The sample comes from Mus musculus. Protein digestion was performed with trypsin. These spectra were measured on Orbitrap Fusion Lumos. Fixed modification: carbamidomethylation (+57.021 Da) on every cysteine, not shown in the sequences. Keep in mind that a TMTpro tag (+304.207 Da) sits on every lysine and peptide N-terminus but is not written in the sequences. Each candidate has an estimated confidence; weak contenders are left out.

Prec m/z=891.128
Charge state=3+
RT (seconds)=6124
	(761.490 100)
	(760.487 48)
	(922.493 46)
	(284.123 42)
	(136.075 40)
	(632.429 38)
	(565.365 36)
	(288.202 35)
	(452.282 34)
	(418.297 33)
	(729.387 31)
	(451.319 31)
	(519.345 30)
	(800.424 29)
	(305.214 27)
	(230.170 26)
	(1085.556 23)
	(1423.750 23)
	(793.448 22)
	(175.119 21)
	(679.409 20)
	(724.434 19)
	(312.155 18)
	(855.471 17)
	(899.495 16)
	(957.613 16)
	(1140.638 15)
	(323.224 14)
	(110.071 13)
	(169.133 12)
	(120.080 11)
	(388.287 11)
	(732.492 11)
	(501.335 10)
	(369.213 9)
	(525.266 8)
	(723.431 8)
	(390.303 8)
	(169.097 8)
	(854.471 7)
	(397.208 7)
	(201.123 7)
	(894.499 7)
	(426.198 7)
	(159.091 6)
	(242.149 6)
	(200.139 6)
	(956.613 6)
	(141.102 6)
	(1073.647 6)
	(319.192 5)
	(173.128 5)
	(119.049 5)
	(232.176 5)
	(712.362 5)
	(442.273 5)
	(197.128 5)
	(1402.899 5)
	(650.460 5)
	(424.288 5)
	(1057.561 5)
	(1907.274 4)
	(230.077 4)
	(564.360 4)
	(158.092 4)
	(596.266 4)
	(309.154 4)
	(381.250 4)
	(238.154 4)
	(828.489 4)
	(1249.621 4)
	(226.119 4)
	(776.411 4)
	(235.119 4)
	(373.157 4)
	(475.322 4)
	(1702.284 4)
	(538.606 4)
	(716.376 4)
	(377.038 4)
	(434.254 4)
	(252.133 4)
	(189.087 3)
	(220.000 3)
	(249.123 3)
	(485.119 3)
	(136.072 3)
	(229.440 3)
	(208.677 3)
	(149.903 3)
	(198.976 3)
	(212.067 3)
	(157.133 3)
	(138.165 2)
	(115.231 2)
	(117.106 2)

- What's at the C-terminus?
  R, that is, arginine.

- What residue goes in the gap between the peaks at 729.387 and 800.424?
  Between the peaks lies a gap of 71.037, matching alanine (A), for which the residue mass is 71.037.

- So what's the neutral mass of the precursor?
  2670.362 Da. Working: subtract the proton mass 1.00728 from the m/z, then multiply by 3.

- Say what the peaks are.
  175.119 → y1
288.202 → y2
729.387 → y6
800.424 → y7
899.495 → y8
1140.638 → y10
1423.750 → y13
452.282 → b1
565.365 → b2
679.409 → b3
793.448 → b4
922.493 → b5
1085.556 → b6
158.092 → y1-NH3
712.362 → y6-NH3
424.288 → a1
894.499 → a5
1057.561 → a6
284.123 → internal-PAD
369.213 → internal-VAPT
397.208 → internal-PADL
525.266 → internal-PADLQ
120.080 → imm. F
136.075 → imm. Y
305.214 → cleaved tag

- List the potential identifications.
  FINNEYYPADLQVAPTQDLR [very high]
Probably mixed in: LTLQPVDNSTISLQMGTNK, 3+, precursor 890.17. Ions: y1 451.319, b2 519.345, b3 632.429, y4 723.431, b4 760.487, y5 854.471, b6 956.613